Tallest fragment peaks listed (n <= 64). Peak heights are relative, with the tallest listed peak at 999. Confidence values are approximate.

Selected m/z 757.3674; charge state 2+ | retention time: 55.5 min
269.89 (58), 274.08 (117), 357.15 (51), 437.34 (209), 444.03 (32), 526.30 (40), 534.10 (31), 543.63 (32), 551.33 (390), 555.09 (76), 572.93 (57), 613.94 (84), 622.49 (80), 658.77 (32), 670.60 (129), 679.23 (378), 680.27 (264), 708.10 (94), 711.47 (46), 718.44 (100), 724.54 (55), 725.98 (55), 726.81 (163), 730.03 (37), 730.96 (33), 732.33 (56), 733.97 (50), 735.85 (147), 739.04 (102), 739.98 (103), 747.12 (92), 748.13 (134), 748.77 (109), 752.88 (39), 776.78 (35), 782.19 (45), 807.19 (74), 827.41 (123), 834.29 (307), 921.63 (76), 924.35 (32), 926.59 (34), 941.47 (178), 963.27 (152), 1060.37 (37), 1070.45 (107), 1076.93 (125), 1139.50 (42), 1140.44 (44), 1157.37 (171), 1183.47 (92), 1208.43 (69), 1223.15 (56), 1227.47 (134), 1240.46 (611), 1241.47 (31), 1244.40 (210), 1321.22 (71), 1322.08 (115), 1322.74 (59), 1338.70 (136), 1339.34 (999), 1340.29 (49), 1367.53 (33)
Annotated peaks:
* 274.08 = y2 +VR
* 437.34 = y3 +Y
* 551.33 = y4 +N
* 827.41 = y6 +FE
* 941.47 = y7 +N
* 1070.45 = y8 +E
* 1157.37 = y9 +S
* 1244.40 = y10 +S
* 679.23 = y11^2+ +I
* 357.15 = b3 +[+43.0058]-LIS
* 444.03 = b4 +S
* 834.29 = b7 +ENF
* 963.27 = b8 +E
* 1240.46 = b10 +NY
* 1339.34 = b11 +V
* 534.10 = y4-NH3
* 924.35 = y7-NH3
* 1139.50 = y9-H2O
* 1140.44 = y9-NH3
* 1227.47 = y10-NH3
* 613.94 = y10-H2O^2+
* 555.09 = b5-H2O
* 1060.37 = b9-NH3
* 748.13 = precursor-H2O^2+
* 1241.47 = b10 13C
* 1340.29 = b11 13C
Leading candidate: [+43.0058]-LISSENFENYVR (fairly confident)
Chemical formula: C66H100N18O23
Monoisotopic mass: 1512.7209 Da
Precursor error: -0.4 ppm
Explained intensity: 61%
Bond coverage: 11 of 11
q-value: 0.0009
Stretches of unproven order: none

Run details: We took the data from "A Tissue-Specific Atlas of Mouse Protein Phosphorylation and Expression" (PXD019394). This one is from Mus musculus. The sample: run type: fraction series; material: testis; extract: phosphopeptides, SCX-IMAC enrichment; fraction: 3. Proteolysis was carried out with trypsin. Note that the data were acquired on LTQ Orbitrap with CID fragmentation. The fragment scans are low resolution (about ±0.5 m/z).